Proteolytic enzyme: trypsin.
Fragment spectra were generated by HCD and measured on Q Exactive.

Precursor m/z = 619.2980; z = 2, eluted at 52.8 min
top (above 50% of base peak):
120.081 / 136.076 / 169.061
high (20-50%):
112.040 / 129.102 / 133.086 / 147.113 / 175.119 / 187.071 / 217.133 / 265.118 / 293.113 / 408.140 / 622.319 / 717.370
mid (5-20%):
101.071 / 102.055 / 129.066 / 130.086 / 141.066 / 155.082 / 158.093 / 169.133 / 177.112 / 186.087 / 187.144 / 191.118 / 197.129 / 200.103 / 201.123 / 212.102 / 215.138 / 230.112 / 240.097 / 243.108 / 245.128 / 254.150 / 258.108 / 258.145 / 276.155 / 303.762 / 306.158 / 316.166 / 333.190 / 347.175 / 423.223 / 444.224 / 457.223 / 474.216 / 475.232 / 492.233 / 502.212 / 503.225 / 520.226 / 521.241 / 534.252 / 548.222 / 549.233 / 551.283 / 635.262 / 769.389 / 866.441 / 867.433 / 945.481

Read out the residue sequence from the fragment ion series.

The precursor appears at m/z 619.2980 with charge 2+; its neutral mass is 1236.581 Da.

y series, reading in from the C-terminus, initial value water plus a proton (19.018):
y1 147.113: +128.095 = K
y2 276.155: +129.042 = E
y3 423.223: +147.068 = F
y4 551.283: +128.060 = Q
y5 622.319: +71.036 = A
y6 769.389: +147.070 = F
y7 866.441: +97.052 = P
End of the y ladder to MH+: 371.15 = an unassigned stretch

b ions: N-terminus first, starting mass one proton (1.007):
b? 187.071: +186.064 = a gap that could be W, or A + D, or E + G
b? 258.108: +71.037 = A

Across the two ladders, b 258.108 to the complement of y 866.441: 114.05 = N

So far the sequence reads [186.064 Da]ANPFAQFEK, with masses in place of the unread parts.

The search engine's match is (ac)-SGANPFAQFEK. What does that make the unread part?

(ac)-SG weighs 186.064, for the gap of 186.064.
Total: 1236.578 Da calculated, 1236.581 Da from the precursor.

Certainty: secure, 99%
Peak labels: b(2)-H2O (169.061) | Imm-F (120.081) | b(2) (187.071) | y(1) (147.113) | y(1)-H2O (129.102) | y(5) (622.319) | b(3) (258.108) | y(7) (866.441) | Imm-Q (101.071) | y(3) (423.223) | a(3) (230.112) | PFA internal (316.166) | y(1)-NH3 (130.086) | PFAQ internal (444.224) | a(1) (102.055) | y(4)-NH3 (534.252) | y(2)-H2O (258.145) | y(6) (769.389) | b(3)-H2O (240.097) | GAN internal (243.108) | y(2) (276.155) | y(4) (551.283)